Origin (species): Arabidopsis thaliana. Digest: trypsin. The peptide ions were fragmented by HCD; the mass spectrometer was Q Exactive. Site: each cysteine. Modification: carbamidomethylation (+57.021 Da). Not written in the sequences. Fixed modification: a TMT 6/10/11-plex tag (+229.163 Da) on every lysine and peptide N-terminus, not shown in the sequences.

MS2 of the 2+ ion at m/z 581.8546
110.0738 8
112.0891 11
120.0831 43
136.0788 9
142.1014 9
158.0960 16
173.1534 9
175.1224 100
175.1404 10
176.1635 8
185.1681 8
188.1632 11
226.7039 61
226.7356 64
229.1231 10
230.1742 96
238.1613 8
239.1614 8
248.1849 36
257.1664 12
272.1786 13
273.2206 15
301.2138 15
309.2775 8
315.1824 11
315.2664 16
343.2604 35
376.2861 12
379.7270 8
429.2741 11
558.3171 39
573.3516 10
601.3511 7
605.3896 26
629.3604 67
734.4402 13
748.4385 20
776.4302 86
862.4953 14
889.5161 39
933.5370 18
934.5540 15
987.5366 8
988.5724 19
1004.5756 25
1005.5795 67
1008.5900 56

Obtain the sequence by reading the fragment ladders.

Precursor neutral mass is 1161.695 Da (m/z 581.8546, charge state 2+).

Take water plus a proton (19.018) as the start and read the y series from the C-terminus:
y1 175.1224: +156.1046 = R
y? 605.3896: +430.2672 = a gap that this step does not resolve
y? 734.4402: +129.0506 = E
y? 862.4953: +128.0551 = Q
The last y ion falls 300.21 short of MH+, which corresponds to A with the terminal +229.16

b ions in order from the N-terminus, measured from a proton (1.007):
b1 301.2138: +300.2065 = A with the terminal +229.16
b2 429.2741: +128.0603 = Q
b3 558.3171: +129.0430 = E
b4 629.3604: +71.0433 = A
b5 776.4302: +147.0698 = F
b6 889.5161: +113.0859 = L/I
From the final b ion to the whole peptide (MH+ minus water): 255.18 = a gap, perhaps R + V

The complement of y 175.1224 lies 99.07 from b 889.5161: V

The matched peptide reads AQEAFLVR and has a calculated mass of 1161.671 Da. The ladders do not distinguish L from I.

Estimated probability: 99%
Assignments: 112.0891 (imm(R-NH3)), 120.0831 (imm(F)), 158.0960 (y1-NH3), 175.1224 (y1), 230.1742 (whole tag), 257.1664 (y2-NH3), 273.2206 (a1), 301.2138 (b1), 429.2741 (b2), 558.3171 (b3), 605.3896 (y5), 629.3604 (b4), 734.4402 (y6), 748.4385 (a5), 776.4302 (b5), 862.4953 (y7), 889.5161 (b6)